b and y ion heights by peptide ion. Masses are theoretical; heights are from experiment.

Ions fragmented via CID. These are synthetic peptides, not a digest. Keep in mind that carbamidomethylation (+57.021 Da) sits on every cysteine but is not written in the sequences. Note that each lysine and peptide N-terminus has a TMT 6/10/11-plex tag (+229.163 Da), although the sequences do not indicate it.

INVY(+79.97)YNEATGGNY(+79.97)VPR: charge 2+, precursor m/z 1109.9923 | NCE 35
343.254	220	b1
371.240	170	y3
457.297	470	b2
472.205	10	y8++
556.366	460	b3
572.245	10	y10++
614.270	170	y4
710.798	60	y12++
728.313	200	y5
785.334	480	y6
799.395	460	b4
832.313	90	y13++
842.356	999	y7
881.847	30	y14++
943.403	749	y8
962.459	450	b5
1014.440	849	y9
1076.502	569	b6
1143.483	140	y10
1205.544	999	b7
1257.526	380	y11
1276.581	629	b8
1377.629	110	b9
1420.589	500	y12
1434.650	170	b10
1491.672	140	b11
1605.715	150	b12
1663.619	260	y13
1762.687	260	y14
1848.744	170	b13
1876.730	340	y15
1947.813	579	b14

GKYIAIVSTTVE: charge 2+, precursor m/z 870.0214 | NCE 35
552.863	724	b6++
602.397	999	b7++
645.913	575	b8++
696.437	150	b9++
746.961	475	b10++
748.409	25	y7
796.495	175	b11++
807.513	50	b3
819.446	25	y8
920.597	100	b4
991.634	150	b5
1104.718	275	b6
1203.786	250	b7
1290.819	75	b8

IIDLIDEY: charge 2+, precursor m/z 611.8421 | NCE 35
182.081	91	y1
311.124	45	y2
426.151	227	y3
456.338	227	b2
539.235	91	y4
571.365	91	b3
684.449	227	b4
767.346	45	y6
797.533	999	b5
912.560	318	b6
1041.603	500	b7

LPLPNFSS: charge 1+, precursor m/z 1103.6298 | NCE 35
343.254	160	b1
440.307	90	b2
454.193	10	y4
551.246	809	y5
553.391	729	b3
664.330	40	y6
761.383	999	y7
764.487	150	b5
911.555	320	b6
998.587	380	b7

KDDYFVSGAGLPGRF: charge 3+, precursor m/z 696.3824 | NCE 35
294.218	50	b1++
295.176	10	y5++
351.731	330	b2++
409.245	999	b3++
476.262	260	y4
480.767	10	y10++
490.776	180	b4++
564.310	769	b5++
587.428	30	b1
589.346	50	y5
613.845	749	b6++
635.833	30	y12++
646.367	230	y6
657.361	300	b7++
685.871	130	b8++
702.455	10	b2
717.404	70	y7
721.390	250	b9++
749.901	589	b10++
750.859	170	y14++
774.426	290	y8
806.443	320	b11++
817.482	30	b3
861.458	569	y9
883.480	40	b13++
960.526	170	y10
961.530	100	b14++
980.545	30	b4
1107.595	70	y11
1127.614	40	b5
1226.682	20	b6
1270.658	260	y12
1385.685	60	y13

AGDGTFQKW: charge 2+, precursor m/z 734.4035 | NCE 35
301.207	60	b1
358.229	50	b2
473.256	819	b3
530.277	30	b4
562.355	120	y2
631.325	130	b5
632.359	430	b8++
690.414	80	y3
778.393	60	b6
837.482	100	y4
906.452	110	b7
938.530	40	y5
995.551	999	y6
1110.578	40	y7
1167.600	130	y8

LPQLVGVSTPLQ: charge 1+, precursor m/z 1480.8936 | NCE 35
568.366	120	b3
681.450	320	b4
701.383	10	y7
780.518	679	b5
800.451	10	y8
837.540	420	b6
936.608	999	b7
1023.640	509	b8
1124.688	989	b9
1138.647	529	y11
1221.740	20	b10
1334.824	270	b11

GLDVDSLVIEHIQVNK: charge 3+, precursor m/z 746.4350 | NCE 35
287.192	10	b1
359.226	20	y4++
376.276	296	y1
400.276	20	b2
484.298	296	y6++
490.319	571	y2
515.303	306	b3
548.819	31	y7++
589.387	449	y3
605.361	122	y8++
614.371	41	b4
654.896	51	y9++
704.388	581	b11++
711.438	306	y10++
717.446	999	y4
729.398	194	b5
754.954	61	y11++
760.930	581	b12++
812.467	51	y12++
816.430	133	b6
824.959	632	b13++
830.530	764	y5
862.001	204	y13++
874.493	367	b14++
919.515	31	y14++
929.514	265	b7
931.515	143	b15++
967.589	224	y6
1028.583	367	b8
1096.631	112	y7
1141.667	204	b9
1209.715	51	y8
1270.709	418	b10
1308.784	10	y9
1407.768	10	b11
1421.868	31	y10

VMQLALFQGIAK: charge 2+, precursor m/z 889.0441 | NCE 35
329.239	180	b1
376.276	290	y1
446.776	10	y6++
447.313	370	y2
460.279	180	b2
560.397	150	y3
588.338	460	b3
617.418	509	y4
701.422	490	b4
745.477	300	y5
772.459	999	b5
892.545	80	y6
1005.629	390	y7
1032.611	350	b7
1076.667	460	y8
1160.670	270	b8
1189.751	210	y9
1217.691	120	b9
1317.809	140	y10
1330.775	220	b10
1401.812	130	b11
1448.850	240	y11

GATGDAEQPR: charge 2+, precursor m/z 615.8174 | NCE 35
175.119	50	y1
272.172	70	y2
287.192	70	b1
300.659	20	y5++
358.229	80	b2
386.683	10	y7++
400.230	280	y3
437.207	10	y8++
459.276	160	b3
472.725	30	y9++
516.298	110	b4
529.273	110	y4
600.310	999	y5
631.325	969	b5
702.362	110	b6
715.337	20	y6
772.358	90	y7
831.405	340	b7
873.406	70	y8
944.443	30	y9
959.463	310	b8
1056.516	170	b9

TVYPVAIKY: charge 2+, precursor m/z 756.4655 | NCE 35
331.218	210	b1
430.286	410	b2
539.339	240	y2
593.350	609	b3
652.423	180	y3
665.929	549	b8++
690.402	30	b4
723.460	190	y4
789.471	110	b5
822.529	50	y5
860.508	150	b6
919.581	999	y6
973.592	120	b7
1082.645	420	y7
1181.713	160	y8